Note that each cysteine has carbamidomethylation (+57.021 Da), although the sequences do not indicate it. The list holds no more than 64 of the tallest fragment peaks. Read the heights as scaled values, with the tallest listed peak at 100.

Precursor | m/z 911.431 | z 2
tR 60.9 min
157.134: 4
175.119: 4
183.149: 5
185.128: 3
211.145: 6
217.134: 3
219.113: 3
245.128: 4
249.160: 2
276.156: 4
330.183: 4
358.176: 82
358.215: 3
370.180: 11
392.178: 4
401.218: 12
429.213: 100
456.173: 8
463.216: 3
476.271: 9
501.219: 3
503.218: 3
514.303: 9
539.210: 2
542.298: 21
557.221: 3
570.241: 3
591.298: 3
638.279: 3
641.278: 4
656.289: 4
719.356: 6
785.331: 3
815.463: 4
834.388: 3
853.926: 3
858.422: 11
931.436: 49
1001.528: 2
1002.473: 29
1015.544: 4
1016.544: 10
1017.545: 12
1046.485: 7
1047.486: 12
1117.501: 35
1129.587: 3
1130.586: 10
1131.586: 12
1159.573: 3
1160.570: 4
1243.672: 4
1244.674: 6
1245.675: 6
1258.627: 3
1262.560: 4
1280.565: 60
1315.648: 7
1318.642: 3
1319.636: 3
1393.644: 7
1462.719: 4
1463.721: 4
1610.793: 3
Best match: [-17.0265]-QVFAIYDAPDQDTVEK 0.99
Modified residues: cyclisation to pyroglutamate on the N-terminus; Elemental formula: C82H120N18O29; Calculated mass: 1820.8469 Da; Share of listed intensity explained: 70%; Cleavages seen: 11 of 15; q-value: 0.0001; Protein match: Ssl2595 protein (ssl2595, P73587); Residues: 49-64; Taxon: Synechocystis sp.; Neutral mass: 1820.847 Da; Order taken from the database: Q1-F3, T13-V14, E15-K16
Peak labels: 429.21 b4+; 358.18 b3+; 1280.57 y11+; 931.44 y8+; 1117.50 y10+; 1002.47 y9+; 542.30 b5+; 401.22 a4+; 514.30 a5+; 476.27 y4+; 456.17 int(PDQD); 1393.64 y12+; 719.36 y6+; 330.18 a3+; 1262.56 y11-H2O+; 276.16 y2+; 656.29 int(PDQDTV); 157.13 int(AI-CO); 591.30 y5+; 463.22 int(AIYD); 219.11 int(FA); 557.22 int(PDQDT); 834.39 y7+; 185.13 int(AI)

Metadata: The biological source of the sample is Synechocystis sp. PCC 6803 substr. GT-I. The sample: strain: PCC 6803 substrain GT-I; material: cells; medium: BG-11; setting: turbidostat photobioreactor, artificial day-night light regime, 7% CO2. The peptides come from proteins digested with trypsin. Instrument used: Q Exactive HF. Fragmentation used: HCD.